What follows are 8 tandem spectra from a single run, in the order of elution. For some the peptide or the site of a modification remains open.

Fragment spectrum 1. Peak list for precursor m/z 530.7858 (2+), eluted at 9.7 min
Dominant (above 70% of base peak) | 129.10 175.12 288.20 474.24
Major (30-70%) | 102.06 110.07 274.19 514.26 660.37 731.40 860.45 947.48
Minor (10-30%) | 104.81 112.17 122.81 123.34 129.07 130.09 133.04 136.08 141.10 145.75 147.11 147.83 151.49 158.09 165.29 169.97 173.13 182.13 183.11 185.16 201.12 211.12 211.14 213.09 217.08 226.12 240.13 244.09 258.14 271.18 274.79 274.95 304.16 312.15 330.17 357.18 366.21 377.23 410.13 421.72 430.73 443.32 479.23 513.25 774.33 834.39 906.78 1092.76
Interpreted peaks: 175.12 y1 +R | 274.19 y2 +V | 660.37 y5 +EKE | 731.40 y6 +A | 366.21 y6(2+) | 860.45 y7 +E | 430.73 y7(2+) | 947.48 y8 +S | 474.24 y8(2+) | 201.12 b2 +LS | 330.17 b3 +E | 158.09 y1-NH3 | 421.72 y7-H2O(2+) | 183.11 b2-H2O | 312.15 b3-H2O | 173.13 a2 | 102.06 Imm-E
Candidate sequences:
  LSEAEKEVR, secure
PTMs: none

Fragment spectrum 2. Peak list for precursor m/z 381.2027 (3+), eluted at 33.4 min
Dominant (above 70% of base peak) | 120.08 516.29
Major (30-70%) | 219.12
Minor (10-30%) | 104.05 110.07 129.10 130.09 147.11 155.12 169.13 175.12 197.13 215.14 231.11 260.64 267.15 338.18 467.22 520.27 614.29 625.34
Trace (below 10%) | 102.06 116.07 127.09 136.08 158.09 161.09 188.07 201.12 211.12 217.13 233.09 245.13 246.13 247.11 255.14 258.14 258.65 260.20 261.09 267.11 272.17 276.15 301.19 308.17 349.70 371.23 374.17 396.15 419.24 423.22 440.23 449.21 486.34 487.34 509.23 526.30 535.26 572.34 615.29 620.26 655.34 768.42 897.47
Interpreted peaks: 147.11 y1 +K | 260.20 y2 +L | 526.30 y4 +HE | 655.34 y5 +E | 768.42 y6 +L | 897.47 y7 +E | 245.13 b2 +IM | 374.17 b3 +E | 129.10 y1-H2O | 130.09 y1-NH3 | 371.23 y3-H2O | 440.23 y7-H2O(2+) | 217.13 a2 | 102.06 Imm-E | 104.05 Imm-M | 110.07 Imm-H
Candidate sequences:
  IMELEHELK, secure
PTMs: none

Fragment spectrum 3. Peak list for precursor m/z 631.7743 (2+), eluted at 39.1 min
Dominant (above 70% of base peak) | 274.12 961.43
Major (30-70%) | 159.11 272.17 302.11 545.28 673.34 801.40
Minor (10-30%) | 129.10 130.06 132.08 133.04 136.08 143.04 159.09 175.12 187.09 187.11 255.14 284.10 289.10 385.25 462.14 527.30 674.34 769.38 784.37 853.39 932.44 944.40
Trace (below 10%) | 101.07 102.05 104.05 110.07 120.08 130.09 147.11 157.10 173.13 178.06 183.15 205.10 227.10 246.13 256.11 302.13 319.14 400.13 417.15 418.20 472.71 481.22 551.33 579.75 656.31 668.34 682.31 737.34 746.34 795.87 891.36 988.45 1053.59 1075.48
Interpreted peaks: 175.12 y1 +R | 272.17 y2 +P | 385.25 y3 +L | 545.28 y4 +C[Carbamidomethyl] | 673.34 y5 +Q | 801.40 y6 +Q | 961.43 y7 +C[Carbamidomethyl] | 481.22 y7(2+) | 302.11 b2 +DW | 462.14 b3 +C[Carbamidomethyl] | 255.14 y2-NH3 | 656.31 y5-NH3 | 784.37 y6-NH3 | 944.40 y7-NH3 | 472.71 y7-NH3(2+) | 284.10 b2-H2O | 274.12 a2 | 289.10 internal-C[Carbamidomethyl]Q | 417.15 internal-C[Carbamidomethyl]QQ | 101.07 Imm-Q | 133.04 Imm-C(cam) | 159.09 Imm-W
Candidate sequences:
  DWC[Carbamidomethyl]QQC[Carbamidomethyl]LPR, favoured
  DWC[Carbamidomethyl]QQC[Carbamidomethyl]IPR, outside chance
Mass alone cannot separate the I and L versions.

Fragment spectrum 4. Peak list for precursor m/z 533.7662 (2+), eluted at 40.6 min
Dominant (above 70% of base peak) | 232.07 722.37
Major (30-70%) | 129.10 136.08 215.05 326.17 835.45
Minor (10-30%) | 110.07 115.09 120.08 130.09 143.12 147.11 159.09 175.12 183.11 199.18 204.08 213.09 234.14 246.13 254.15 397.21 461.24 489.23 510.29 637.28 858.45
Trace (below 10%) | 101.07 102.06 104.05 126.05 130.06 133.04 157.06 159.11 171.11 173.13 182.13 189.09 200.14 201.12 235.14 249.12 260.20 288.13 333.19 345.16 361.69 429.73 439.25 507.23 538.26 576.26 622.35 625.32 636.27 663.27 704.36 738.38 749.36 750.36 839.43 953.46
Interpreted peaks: 147.11 y1 +K | 234.14 y2 +S | 397.21 y3 +Y | 510.29 y4 +L | 625.32 y5 +D | 722.37 y6 +P | 361.69 y6(2+) | 835.45 y7 +L | 232.07 b2 +AC[Carbamidomethyl] | 345.16 b3 +L | 129.10 y1-H2O | 130.09 y1-NH3 | 704.36 y6-H2O | 204.08 a2 | 213.09 internal-PD | 326.17 internal-LPD | 439.25 internal-LPDL | 489.23 internal-PDLY | 576.26 internal-PDLYS | 133.04 Imm-C(cam) | 136.08 Imm-Y
Candidate sequences:
  AC[Carbamidomethyl]LPDLYSK, secure
PTMs: carbamidomethylation on C2

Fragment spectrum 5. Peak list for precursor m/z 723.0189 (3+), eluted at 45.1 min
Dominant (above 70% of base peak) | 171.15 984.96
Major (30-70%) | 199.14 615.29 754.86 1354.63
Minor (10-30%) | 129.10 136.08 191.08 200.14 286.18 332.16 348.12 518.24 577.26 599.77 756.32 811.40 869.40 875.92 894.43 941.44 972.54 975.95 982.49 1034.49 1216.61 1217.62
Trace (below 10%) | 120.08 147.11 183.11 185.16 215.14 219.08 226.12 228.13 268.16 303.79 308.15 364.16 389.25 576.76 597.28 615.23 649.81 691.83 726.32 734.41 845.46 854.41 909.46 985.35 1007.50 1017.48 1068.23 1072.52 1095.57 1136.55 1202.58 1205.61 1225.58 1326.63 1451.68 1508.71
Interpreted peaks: 147.11 y1 +K | 364.16 y3 +C[Carbamidomethyl]G | 518.24 y5 +PG | 615.29 y6 +P | 308.15 y6(2+) | 1508.71 y14 | 754.86 y14(2+) | 811.40 y15(2+) +I | 875.92 y16(2+) +E | 941.44 y17(2+) +M | 984.96 y18(2+) +S | 1034.49 y19(2+) +V | 199.14 b2 +VV | 286.18 b3 +S | 129.10 y1-H2O | 726.32 y7-H2O | 975.95 y18-H2O(2+) | 268.16 b3-H2O | 171.15 a2 | 191.08 internal-SM-CO | 219.08 internal-SM | 348.12 internal-SME
Candidate sequences:
  VVSMEIPRPVEGEEPPGC[Carbamidomethyl]GK, probable
PTMs: carbamidomethylation on C18

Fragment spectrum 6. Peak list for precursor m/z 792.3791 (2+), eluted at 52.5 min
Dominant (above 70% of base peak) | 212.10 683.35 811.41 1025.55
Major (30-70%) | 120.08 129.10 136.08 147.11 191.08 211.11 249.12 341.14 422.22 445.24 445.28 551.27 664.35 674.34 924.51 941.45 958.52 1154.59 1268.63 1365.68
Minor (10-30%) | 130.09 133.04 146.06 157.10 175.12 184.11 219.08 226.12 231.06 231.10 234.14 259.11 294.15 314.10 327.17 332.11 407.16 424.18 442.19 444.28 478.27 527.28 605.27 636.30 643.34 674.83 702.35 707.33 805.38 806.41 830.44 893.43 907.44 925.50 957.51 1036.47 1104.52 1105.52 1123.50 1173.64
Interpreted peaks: 147.11 y1 +K | 234.14 y2 +S | 422.22 y4 +ST | 551.27 y5 +E | 664.35 y6 +L | 811.41 y7 +F | 924.51 y8 +L | 1025.55 y9 +T | 1154.59 y10 +E | 1268.63 y11 +N | 1365.68 y12 +P | 683.35 y12(2+) | 219.08 b2 +MS | 129.10 y1-H2O | 130.09 y1-NH3 | 674.34 y12-H2O(2+) | 674.83 y12-NH3(2+) | 191.08 a2 | 184.11 internal-PN-CO | 212.10 internal-PN | 231.10 internal-ET | 341.14 internal-PNE | 442.19 internal-PNET | 702.35 internal-PNETLF | 120.08 Imm-F
Candidate sequences:
  MSPNETLFLESTSK, probable
PTMs: none

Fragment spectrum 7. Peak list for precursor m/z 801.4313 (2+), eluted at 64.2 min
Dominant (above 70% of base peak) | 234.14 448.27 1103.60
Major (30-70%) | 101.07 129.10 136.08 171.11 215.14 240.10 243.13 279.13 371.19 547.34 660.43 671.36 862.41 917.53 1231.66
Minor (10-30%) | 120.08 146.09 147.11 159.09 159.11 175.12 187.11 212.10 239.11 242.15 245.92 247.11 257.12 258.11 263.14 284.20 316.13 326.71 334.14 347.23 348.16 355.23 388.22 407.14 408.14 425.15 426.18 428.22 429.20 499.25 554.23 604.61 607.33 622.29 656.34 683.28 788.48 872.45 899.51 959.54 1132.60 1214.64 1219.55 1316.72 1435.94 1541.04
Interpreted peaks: 147.11 y1 +K | 234.14 y2 +S | 347.23 y3 +I | 448.27 y4 +T | 547.34 y5 +V | 660.43 y6 +L | 788.48 y7 +Q | 917.53 y8 +E | 1103.60 y9 +W | 1231.66 y10 +Q | 243.13 b2 +LE | 371.19 b3 +Q | 499.25 b4 +Q | 129.10 y1-H2O | 899.51 y8-H2O | 1214.64 y10-NH3 | 607.33 y10-H2O(2+) | 671.36 y11-H2O(2+) | 215.14 a2 | 240.10 internal-EQ-H2O | 242.15 internal-QL | 257.12 internal-QQ | 258.11 internal-EQ | 316.13 internal-WE | 101.07 Imm-Q | 159.09 Imm-W
Candidate sequences:
  LEQQWEQLVTISK, secure
PTMs: none

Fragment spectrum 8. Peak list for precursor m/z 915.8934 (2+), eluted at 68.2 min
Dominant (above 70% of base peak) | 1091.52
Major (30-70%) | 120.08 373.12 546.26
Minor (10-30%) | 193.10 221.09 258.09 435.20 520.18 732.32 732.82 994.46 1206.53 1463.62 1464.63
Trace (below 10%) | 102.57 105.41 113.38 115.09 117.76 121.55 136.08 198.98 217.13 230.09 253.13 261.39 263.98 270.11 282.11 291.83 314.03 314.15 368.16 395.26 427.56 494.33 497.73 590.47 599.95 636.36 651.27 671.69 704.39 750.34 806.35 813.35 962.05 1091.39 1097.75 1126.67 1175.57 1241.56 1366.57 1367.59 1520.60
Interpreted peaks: 435.20 y3 +EMR | 651.27 y5 +TD | 750.34 y6 +V | 994.46 y8 +PF | 497.73 y8(2+) | 1091.52 y9 +P | 546.26 y9(2+) | 1206.53 y10 +D | 1366.57 y11 +C[Carbamidomethyl] | 1463.62 y12 +P | 732.32 y12(2+) | 221.09 b2 +GY | 368.16 b3 +F | 193.10 a2 | 230.09 internal-PC[Carbamidomethyl]-CO | 258.09 internal-PC[Carbamidomethyl] | 373.12 internal-PC[Carbamidomethyl]D | 520.18 internal-FPC[Carbamidomethyl]D | 120.08 Imm-F | 136.08 Imm-Y | 732.82 y12(2+) iso1 | 1464.63 y12 iso1
Candidate sequences:
  GYFPC[Carbamidomethyl]DPPFVTDEMR, secure
PTMs: carbamidomethylation on C5

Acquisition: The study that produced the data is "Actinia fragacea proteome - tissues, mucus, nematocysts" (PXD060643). The biological material was derived from Actinia fragacea. Conditions of this sample: material: nematocysts; extract: SDT buffer protein extract, trypsin digest. enzyme=trypsin. The mass spectrometer was Q Exactive HF.